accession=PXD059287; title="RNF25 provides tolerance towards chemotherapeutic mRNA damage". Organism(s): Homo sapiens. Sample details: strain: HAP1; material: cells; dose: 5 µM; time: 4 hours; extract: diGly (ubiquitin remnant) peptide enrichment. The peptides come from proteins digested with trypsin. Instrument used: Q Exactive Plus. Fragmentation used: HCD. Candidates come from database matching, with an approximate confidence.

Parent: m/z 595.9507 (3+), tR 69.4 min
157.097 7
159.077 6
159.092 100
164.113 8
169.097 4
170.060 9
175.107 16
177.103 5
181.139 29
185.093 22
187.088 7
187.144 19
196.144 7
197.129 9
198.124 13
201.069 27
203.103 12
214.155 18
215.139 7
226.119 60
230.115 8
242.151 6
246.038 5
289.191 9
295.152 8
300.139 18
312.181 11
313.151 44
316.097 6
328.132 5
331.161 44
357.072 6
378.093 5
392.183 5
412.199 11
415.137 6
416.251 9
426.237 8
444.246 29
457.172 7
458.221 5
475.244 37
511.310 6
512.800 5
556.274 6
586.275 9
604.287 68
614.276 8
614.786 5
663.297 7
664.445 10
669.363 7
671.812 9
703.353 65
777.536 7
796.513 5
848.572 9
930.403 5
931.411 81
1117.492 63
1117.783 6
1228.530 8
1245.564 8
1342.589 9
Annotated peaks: 159.092 is imm(W) | 164.113 is y1-NH3 | 175.107 is a2 | 181.139 is y1 | 185.093 is b2-H2O | 198.124 is int PQ-CO | 203.103 is b2 | 214.155 is int QI-CO | 226.119 is int PQ | 230.115 is int TQ | 242.151 is int QI | 295.152 is y2-NH3 | 300.139 is int C[+125.0477]V-CO | 312.181 is y2 | 313.151 is b3-H2O | 328.132 is int C[+125.0477]V | 331.161 is b3 | 392.183 is int VEY | 412.199 is int PQW | 416.251 is a4 | 426.237 is b4-H2O | 444.246 is b4 | 458.221 is y3-NH3 | 475.244 is y3 | 586.275 is y4-H2O | 604.287 is y4 | 614.276 is y8-H2O++ | 663.297 is y9-NH3++ | 669.363 is b6 | 671.812 is y9++ | 703.353 is y5 | 931.411 is y6 | 1117.492 is y7 | 1228.530 is y8-NH3
Peptide call: TTQIPQWC[+125.0477]VEYMR[+6.0201] [probable]
From protein: ATP-dependent RNA helicase DHX15 (DHX15, O43143)
Position in protein: 167-179
Species: Homo sapiens
Measured neutral mass: 1784.830 Da